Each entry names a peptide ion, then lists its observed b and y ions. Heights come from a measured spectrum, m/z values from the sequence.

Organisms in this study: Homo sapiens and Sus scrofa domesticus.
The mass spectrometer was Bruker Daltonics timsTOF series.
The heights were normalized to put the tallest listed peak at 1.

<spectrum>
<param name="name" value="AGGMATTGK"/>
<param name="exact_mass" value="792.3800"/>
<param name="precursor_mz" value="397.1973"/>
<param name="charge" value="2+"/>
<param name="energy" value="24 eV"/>
<mz_array>305.182 406.230 477.267 608.307 665.329 722.350</mz_array>
<intensity_array>0.365 1.000 0.496 0.661 0.513 0.904</intensity_array>
<ion>"y3" "y4" "y5" "y6" "y7" "y8"</ion>
</spectrum>

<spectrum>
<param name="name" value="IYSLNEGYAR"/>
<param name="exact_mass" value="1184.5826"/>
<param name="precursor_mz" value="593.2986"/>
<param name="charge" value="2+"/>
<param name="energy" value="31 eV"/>
<mz_array>277.155 364.187 466.241 595.283 709.326 720.356 822.410 909.442 1072.506</mz_array>
<intensity_array>0.658 0.487 0.585 0.685 0.729 0.567 0.315 1.000 0.504</intensity_array>
<ion>"b2" "b3" "y4" "y5" "y6" "b6" "y7" "y8" "y9"</ion>
</spectrum>

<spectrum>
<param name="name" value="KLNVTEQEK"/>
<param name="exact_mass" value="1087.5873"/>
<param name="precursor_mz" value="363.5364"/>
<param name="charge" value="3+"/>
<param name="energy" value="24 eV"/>
<mz_array>276.155 356.229 367.190 404.214 455.298 533.257 556.345 634.304 685.388</mz_array>
<intensity_array>0.384 0.455 0.197 0.298 0.631 1.000 0.076 0.813 0.404</intensity_array>
<ion>"y2" "b3" "y6^2" "y3" "b4" "y4" "b5" "y5" "b6"</ion>
</spectrum>

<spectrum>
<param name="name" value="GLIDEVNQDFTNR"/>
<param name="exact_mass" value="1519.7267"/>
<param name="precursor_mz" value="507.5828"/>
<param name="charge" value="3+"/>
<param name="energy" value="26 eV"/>
<mz_array>289.162 390.210 528.266 537.278 627.335 652.305 675.818 732.360 741.378 780.363 894.406 993.475 1122.517</mz_array>
<intensity_array>0.569 0.528 0.764 0.350 0.561 1.000 0.626 0.569 0.406 0.431 0.488 0.203 0.179</intensity_array>
<ion>"y2" "y3" "b5" "y4" "b6" "y5" "y11^2" "y12^2" "b7" "y6" "y7" "y8" "y9"</ion>
</spectrum>

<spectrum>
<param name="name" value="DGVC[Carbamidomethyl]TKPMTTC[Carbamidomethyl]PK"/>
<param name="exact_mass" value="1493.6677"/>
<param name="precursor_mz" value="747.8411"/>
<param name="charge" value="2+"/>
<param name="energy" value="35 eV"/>
<mz_array>404.196 505.244 834.385 962.480 1063.527</mz_array>
<intensity_array>1.000 0.536 0.753 0.362 0.435</intensity_array>
<ion>"y3" "y4" "y7" "y8" "y9"</ion>
</spectrum>

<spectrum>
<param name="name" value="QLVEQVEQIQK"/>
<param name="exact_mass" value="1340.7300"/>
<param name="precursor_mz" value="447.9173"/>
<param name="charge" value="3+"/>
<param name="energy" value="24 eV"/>
<mz_array>275.171 341.218 470.261 516.314 598.320 645.357 697.388 744.425 826.430 872.484 1001.526</mz_array>
<intensity_array>0.369 0.477 1.000 0.408 0.623 0.877 0.238 0.331 0.700 0.608 0.492</intensity_array>
<ion>"y2" "b3" "b4" "y4" "b5" "y5" "b6" "y6" "b7" "y7" "y8"</ion>
</spectrum>

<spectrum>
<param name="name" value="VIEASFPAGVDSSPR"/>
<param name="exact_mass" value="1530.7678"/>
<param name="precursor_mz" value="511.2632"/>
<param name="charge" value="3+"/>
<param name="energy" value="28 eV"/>
<mz_array>213.160 342.202 359.204 413.239 443.225 446.236 500.271 560.275 561.263 647.340 660.315 660.331 717.353 744.393 788.390 885.442</mz_array>
<intensity_array>0.428 0.506 1.000 0.554 0.524 0.398 0.120 0.199 0.590 0.771 0.205 0.392 0.560 0.331 0.458 0.271</intensity_array>
<ion>"b2" "b3" "y3" "b4" "y9^2" "y4" "b5" "y11^2" "y5" "b6" "y13^2" "y6" "y7" "b7" "y8" "y9"</ion>
</spectrum>

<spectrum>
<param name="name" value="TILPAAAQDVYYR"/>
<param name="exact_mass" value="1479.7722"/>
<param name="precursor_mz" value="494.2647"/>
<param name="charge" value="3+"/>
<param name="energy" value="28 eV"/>
<mz_array>338.182 496.313 501.246 567.350 577.285 600.314 638.387 715.341 843.400 985.474 1056.511</mz_array>
<intensity_array>0.505 0.526 0.631 0.400 0.863 0.779 0.547 1.000 0.232 0.726 0.684</intensity_array>
<ion>"y2" "b5" "y3" "b6" "y10^2" "y4" "b7" "y5" "y6" "y8" "y9"</ion>
</spectrum>

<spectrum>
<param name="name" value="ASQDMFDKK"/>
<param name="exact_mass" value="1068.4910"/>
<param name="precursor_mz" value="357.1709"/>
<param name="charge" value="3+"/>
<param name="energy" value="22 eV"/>
<mz_array>275.208 390.235 499.734 537.303 668.344 783.371</mz_array>
<intensity_array>0.319 0.409 0.419 0.324 0.576 1.000</intensity_array>
<ion>"y2" "y3" "y8^2" "y4" "y5" "y6"</ion>
</spectrum>

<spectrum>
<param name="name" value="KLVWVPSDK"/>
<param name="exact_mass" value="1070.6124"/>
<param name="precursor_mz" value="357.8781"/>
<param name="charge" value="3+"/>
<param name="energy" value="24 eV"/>
<mz_array>242.186 262.140 341.255 349.172 446.225 527.334 545.293 626.402</mz_array>
<intensity_array>0.191 0.323 0.136 0.389 1.000 0.230 0.156 0.249</intensity_array>
<ion>"b2" "y2" "b3" "y3" "y4" "b4" "y5" "b5"</ion>
</spectrum>

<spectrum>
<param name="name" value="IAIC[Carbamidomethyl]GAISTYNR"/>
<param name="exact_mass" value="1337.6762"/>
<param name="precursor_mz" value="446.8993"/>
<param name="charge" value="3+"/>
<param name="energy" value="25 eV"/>
<mz_array>289.162 452.225 553.273 586.302 640.305 753.389 881.448</mz_array>
<intensity_array>1.000 0.390 0.390 0.331 0.381 0.153 0.220</intensity_array>
<ion>"y2" "y3" "y4" "b6" "y5" "y6" "y8"</ion>
</spectrum>

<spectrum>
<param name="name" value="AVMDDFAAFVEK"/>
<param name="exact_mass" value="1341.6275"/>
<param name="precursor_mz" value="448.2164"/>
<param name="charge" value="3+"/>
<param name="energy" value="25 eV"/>
<mz_array>276.155 375.224 417.180 522.292 532.207 593.329 664.366 679.276 750.313 811.435 821.350 926.462</mz_array>
<intensity_array>0.421 0.829 0.612 0.506 1.000 0.987 0.987 0.460 0.388 0.237 0.559 0.125</intensity_array>
<ion>"y2" "y3" "b4" "y4" "b5" "y5" "y6" "b6" "b7" "y7" "b8" "y8"</ion>
</spectrum>

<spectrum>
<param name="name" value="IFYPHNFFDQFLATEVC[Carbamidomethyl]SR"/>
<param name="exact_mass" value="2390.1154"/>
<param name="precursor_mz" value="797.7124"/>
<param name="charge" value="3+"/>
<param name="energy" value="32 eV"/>
<mz_array>262.151 376.174 422.182 424.223 468.234 521.250 521.276 541.769 591.274 605.798 650.293 655.304 658.335 728.838 736.846 751.340 772.378 785.380 820.898 822.377 871.422 919.446 935.461 935.944 984.457 985.478 1065.989 1066.515 1082.530 1139.523 1309.600 1456.668</mz_array>
<intensity_array>0.312 0.438 0.663 0.408 0.246 0.488 0.300 0.292 0.104 0.737 0.525 0.271 0.188 0.346 0.183 1.000 0.300 0.400 0.379 0.979 0.217 0.217 0.267 0.171 0.363 0.242 0.554 0.108 0.200 0.346 0.158 0.038</intensity_array>
<ion>"y2" "y6^2" "y3" "b3" "y8^2" "y4" "b4" "y9^2" "b9^2" "y10^2" "y5" "b10^2" "b5" "b11^2" "y12^2" "y6" "b6" "b12^2" "b13^2" "y7" "b14^2" "b7" "y8" "b15^2" "y16^2" "b16^2" "y17^2" "b8" "y9" "y18^2" "b10" "b11"</ion>
</spectrum>

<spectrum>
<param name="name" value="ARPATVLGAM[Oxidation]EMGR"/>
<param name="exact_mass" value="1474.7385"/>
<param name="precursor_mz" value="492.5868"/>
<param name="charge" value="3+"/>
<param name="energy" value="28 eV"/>
<mz_array>363.181 440.704 492.223 492.768 497.283 596.352 639.259 709.436 710.296 766.457 767.317 880.402</mz_array>
<intensity_array>0.257 0.548 0.743 0.446 0.332 1.000 0.446 0.360 0.446 0.120 0.411 0.234</intensity_array>
<ion>"y3" "y8^2" "y4" "b10^2" "b5" "b6" "y5" "b7" "y6" "b8" "y7" "y8"</ion>
</spectrum>